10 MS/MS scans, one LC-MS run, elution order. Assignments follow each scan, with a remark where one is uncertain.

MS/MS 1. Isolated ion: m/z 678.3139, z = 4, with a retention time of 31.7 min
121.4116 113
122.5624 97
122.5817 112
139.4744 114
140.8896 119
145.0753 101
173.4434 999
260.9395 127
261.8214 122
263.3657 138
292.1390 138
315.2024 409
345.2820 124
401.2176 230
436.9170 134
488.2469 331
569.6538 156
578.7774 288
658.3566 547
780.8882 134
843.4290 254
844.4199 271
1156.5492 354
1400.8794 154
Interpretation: GPHQGPGQDHEREEQGQGQGLSPER
Match confidence: highly likely
Molecular formula: C109H168N40O42 | Intensity explained: 38% | Species: Mus musculus | Observed mass: 2709.226 Da
Fragment assignments: 401.22 -> y3, 488.25 -> y4, 658.36 -> y6, 843.43 -> y8, 1156.55 -> y11, 578.78 -> y11^2+, 292.14 -> b3

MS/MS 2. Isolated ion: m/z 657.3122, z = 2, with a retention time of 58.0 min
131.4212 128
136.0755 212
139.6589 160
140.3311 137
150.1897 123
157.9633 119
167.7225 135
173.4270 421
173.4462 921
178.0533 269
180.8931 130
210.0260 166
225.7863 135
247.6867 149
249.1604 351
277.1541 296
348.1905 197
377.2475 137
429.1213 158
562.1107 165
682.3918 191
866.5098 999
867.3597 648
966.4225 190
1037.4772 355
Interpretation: YLAVGC[Carbamidomethyl]SDSSVR
Match confidence: highly likely
Molecular formula: C54H88N16O20S | Intensity explained: 27% | Species: Mus musculus | Observed mass: 1312.610 Da
Fragment assignments: 867.36 -> y8, 966.42 -> y9, 277.15 -> b2, 348.19 -> b3, 249.16 -> a2, 136.08 -> Imm-Y

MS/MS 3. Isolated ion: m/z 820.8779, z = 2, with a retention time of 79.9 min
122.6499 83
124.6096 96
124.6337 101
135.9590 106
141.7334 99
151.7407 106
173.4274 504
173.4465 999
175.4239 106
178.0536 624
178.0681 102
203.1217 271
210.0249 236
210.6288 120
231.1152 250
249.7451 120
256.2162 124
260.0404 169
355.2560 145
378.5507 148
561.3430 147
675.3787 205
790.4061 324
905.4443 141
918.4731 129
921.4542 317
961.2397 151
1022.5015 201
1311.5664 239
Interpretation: MVVEC[Carbamidomethyl]TMN[Deamidated]NVVSTR
Match confidence: highly likely
Not ruled out: MVVEC[Carbamidomethyl]TMNN[Deamidated]VVSTR (less likely)
Molecular formula: C65H113N19O24S3 | Intensity explained: 31% | Species: Mus musculus | Observed mass: 1639.741 Da
Fragment assignments for the first candidate: 561.34 -> y5, 675.38 -> y6, 790.41 -> y7, 921.45 -> y8, 1022.50 -> y9, 1311.57 -> y11, 231.12 -> b2, 203.12 -> a2

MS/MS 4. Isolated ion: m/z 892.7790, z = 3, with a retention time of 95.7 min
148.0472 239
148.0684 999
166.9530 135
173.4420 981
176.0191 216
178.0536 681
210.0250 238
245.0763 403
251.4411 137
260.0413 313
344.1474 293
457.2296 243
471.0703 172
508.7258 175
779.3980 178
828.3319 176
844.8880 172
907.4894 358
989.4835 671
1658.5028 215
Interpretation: DEVIQIPTVEKEEEKESDELTSK isolated at M+1
Match confidence: about even
Observed mass: 2675.315 Da (M+1 peak)
Fragment assignments: 989.48 -> y17^2+, 245.08 -> b2, 344.15 -> b3, 457.23 -> b4

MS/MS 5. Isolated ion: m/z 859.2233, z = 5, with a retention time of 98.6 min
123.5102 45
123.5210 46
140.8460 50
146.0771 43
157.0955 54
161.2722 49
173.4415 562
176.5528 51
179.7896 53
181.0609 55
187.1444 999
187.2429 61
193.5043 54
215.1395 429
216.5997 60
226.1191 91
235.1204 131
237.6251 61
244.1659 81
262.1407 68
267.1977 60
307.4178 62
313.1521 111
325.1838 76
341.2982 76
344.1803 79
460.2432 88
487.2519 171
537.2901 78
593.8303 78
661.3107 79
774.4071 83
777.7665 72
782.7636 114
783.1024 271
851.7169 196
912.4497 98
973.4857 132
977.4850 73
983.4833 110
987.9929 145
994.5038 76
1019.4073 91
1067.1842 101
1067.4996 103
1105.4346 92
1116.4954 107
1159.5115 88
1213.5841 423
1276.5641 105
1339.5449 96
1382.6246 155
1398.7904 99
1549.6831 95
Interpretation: TLEPSQVSLHPQVLPLPHSSSEC[Carbamidomethyl]DRPADPNPMLSSPQDK isolated at M+1
Match confidence: highly likely
Molecular formula: C183H292N52O63S2 | Intensity explained: 45% | Species: Mus musculus | Observed mass: 4291.080 Da (M+1 peak)
Fragment assignments: 262.14 -> y2, 487.25 -> y4, 661.31 -> y6, 774.41 -> y7, 1213.58 -> y11, 1159.51 -> y21^2+, 1276.56 -> y23^2+, 1067.18 -> y29^3+, 215.14 -> b2, 344.18 -> b3, 235.12 -> y4-H2O^2+, 1382.62 -> y13-NH3, 187.14 -> a2, 226.12 -> int. PQ, 313.15 -> int. PSQ

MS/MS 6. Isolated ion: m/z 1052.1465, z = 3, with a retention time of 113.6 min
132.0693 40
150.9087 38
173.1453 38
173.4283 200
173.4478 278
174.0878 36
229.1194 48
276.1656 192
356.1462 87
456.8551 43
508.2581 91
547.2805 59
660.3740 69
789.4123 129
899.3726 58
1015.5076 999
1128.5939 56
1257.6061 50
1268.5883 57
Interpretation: LDLM[Oxidation]EEQNPVTHDDENEIPEEIVGDTR isolated at M+1
Match confidence: highly likely
Molecular formula: C130H205N35O54S | Intensity explained: 70% | Observed mass: 3153.418 Da (M+1 peak)
Fragment assignments: 276.17 -> y2, 547.28 -> y5, 660.37 -> y6, 789.41 -> y7, 1015.51 -> y9, 508.26 -> y9^2+, 1128.59 -> y10, 1268.59 -> y22^2+, 229.12 -> b2, 356.15 -> int. PEE

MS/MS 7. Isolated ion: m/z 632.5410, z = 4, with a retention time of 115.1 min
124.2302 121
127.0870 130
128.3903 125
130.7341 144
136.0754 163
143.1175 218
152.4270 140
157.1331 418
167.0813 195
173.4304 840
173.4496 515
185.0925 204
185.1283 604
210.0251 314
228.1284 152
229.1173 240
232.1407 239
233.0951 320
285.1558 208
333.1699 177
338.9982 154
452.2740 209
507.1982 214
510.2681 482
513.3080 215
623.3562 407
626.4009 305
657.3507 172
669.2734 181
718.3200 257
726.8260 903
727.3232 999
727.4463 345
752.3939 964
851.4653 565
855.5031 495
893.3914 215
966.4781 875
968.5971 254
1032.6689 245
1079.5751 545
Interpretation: EMAMGLNVLDPHTSHSWLC[Carbamidomethyl]DGR isolated at M+1
Match confidence: about even
Observed mass: 2526.135 Da (M+1 peak)
Fragment assignments: 232.14 -> y2, 507.20 -> y4, 893.39 -> y7, 726.83 -> y12^2+, 727.32 -> b19^3+, 233.10 -> a2, 285.16 -> int. GLN

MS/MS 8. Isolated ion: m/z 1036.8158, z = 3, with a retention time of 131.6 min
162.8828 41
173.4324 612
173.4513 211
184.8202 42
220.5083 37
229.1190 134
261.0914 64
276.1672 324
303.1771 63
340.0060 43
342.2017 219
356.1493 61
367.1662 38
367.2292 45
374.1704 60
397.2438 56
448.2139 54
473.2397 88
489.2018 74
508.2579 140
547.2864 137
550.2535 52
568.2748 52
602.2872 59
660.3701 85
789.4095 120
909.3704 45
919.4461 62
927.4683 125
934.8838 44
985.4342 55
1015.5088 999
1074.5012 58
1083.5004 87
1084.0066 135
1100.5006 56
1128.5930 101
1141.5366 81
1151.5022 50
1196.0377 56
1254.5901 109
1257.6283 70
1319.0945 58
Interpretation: LDLMEVQNPVTHDDEN[Deamidated]EIPEEIVGDTR
Match confidence: highly likely
Molecular formula: C130H206N34O52S | Intensity explained: 63% | Species: Mus musculus | Observed mass: 3107.426 Da
Fragment assignments: 276.17 -> y2, 448.21 -> y4, 547.29 -> y5, 660.37 -> y6, 789.41 -> y7, 1015.51 -> y9, 508.26 -> y9^2+, 1128.59 -> y10, 1257.63 -> y11, 985.43 -> y17^2+, 1083.50 -> y19^2+, 229.12 -> b2, 342.20 -> b3, 473.24 -> b4, 602.29 -> b5, 374.17 -> y3-NH3, 1074.50 -> y19-H2O^2+, 1196.04 -> y21-NH3^2+, 1151.50 -> b20-H2O^2+, 261.09 -> int. ME, 356.15 -> int. PEE, 489.20 -> int. DLME, 1084.01 -> y19^2+ M+1

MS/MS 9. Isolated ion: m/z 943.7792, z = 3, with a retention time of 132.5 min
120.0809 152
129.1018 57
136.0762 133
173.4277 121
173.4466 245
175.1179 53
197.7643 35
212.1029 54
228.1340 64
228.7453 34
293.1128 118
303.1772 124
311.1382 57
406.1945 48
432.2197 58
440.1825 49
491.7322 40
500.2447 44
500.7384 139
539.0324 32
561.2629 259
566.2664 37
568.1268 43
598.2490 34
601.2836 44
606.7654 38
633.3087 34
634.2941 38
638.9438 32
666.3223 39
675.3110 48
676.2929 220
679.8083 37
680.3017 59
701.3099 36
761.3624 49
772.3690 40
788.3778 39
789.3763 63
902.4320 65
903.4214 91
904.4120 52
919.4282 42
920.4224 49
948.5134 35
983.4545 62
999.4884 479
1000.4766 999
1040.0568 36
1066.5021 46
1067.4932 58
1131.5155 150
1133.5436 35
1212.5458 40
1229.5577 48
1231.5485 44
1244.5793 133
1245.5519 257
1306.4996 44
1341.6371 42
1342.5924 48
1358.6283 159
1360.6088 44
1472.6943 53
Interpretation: FNKDQQSAFYEILNMPNLN[Deamidated]EEQR
Match confidence: almost certain
Molecular formula: C123H185N33O42S | Intensity explained: 62% | Species: Staphylococcus aureus | Observed mass: 2828.316 Da
Fragment assignments: 175.12 -> y1, 303.18 -> y2, 432.22 -> y3, 561.26 -> y4, 676.29 -> y5, 789.38 -> y6, 903.42 -> y7, 1000.48 -> y8, 500.74 -> y8^2+, 1131.52 -> y9, 566.27 -> y9^2+, 1245.55 -> y10, 1341.64 -> y22^2+, 633.31 -> b5, 761.36 -> b6, 919.43 -> b8, 1066.50 -> b9, 1229.56 -> b10, 1358.63 -> b11, 679.81 -> b11^2+, 983.45 -> y8-NH3, 491.73 -> y8-H2O^2+, 1212.55 -> b10-NH3, 606.77 -> b10-NH3^2+, 212.10 -> int. PN, 228.13 -> int. LN, 293.11 -> int. YE, 311.14 -> int. FY, 440.18 -> int. FYE, 120.08 -> Imm-F, 136.08 -> Imm-Y

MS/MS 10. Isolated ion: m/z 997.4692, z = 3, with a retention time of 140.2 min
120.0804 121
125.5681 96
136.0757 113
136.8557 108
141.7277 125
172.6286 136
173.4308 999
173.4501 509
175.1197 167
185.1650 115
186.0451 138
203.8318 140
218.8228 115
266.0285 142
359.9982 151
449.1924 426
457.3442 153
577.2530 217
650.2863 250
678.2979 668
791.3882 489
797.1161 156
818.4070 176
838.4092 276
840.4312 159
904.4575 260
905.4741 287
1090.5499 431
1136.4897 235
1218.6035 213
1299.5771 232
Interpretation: N[Deamidated]GATPAHDAAATGYLSC[Carbamidomethyl]LQWLLTQGGC[Carbamidomethyl]R
Match confidence: more likely than not
Observed mass: 2989.386 Da
Fragment assignments: 175.12 -> y1, 449.19 -> y4, 577.25 -> y5, 678.30 -> y6, 791.39 -> y7, 904.46 -> y8, 1090.55 -> y9, 1218.60 -> y10, 650.29 -> b7, 1136.49 -> b13, 1299.58 -> b14, 136.08 -> Imm-Y

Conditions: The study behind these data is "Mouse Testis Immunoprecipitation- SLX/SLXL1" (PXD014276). The biological material was derived from Mus musculus. Immunoprecipitation of SLX/SLXL1 from mouse testis lysate followed by mass spectrometry. Testes from wild type, Slx knockout, Slxl1 knockout and double knockout males were compared to identify interacting proteins. Recorded for this sample: material: testis lysate; treatment: SLX/SLXL1 antibody immunoprecipitation. Digestion protease: trypsin. Tandem mass spectra were obtained by HCD.